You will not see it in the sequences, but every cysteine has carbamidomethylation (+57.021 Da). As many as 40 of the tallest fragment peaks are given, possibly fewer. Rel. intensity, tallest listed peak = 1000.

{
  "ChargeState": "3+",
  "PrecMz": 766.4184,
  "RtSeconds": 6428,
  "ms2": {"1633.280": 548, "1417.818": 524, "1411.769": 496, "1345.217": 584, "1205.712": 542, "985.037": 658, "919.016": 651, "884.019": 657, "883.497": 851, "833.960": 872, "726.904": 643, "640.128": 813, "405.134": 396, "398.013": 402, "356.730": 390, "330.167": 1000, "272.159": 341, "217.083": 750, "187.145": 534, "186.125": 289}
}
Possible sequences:
#1 TDLMAVTLAQSLAHNVGIISDK (prob. 90%)
Calculated mass: 2296.2097 Da
Explained intensity: 37%
Bonds covered: 5 of 21
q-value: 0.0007
Protein: Disintegrin and metalloproteinase domain-containing protein 22 (Adam22, Q9R1V6)
Organism: Mus musculus
Observed mass: 2296.233 Da
Order taken from the database: T1-D2, T7-K22
Annotated peaks:
- 217.083: b_2
- 272.159: int(AVT)
- 330.167: b_3
- 833.960: y_16^2+
- 883.497: y_17^2+
- 919.016: y_18^2+

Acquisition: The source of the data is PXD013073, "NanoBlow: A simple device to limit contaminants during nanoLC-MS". The sample was prepared from Mus musculus. The proteins had been digested by trypsin. Acquisition: HCD on Q Exactive.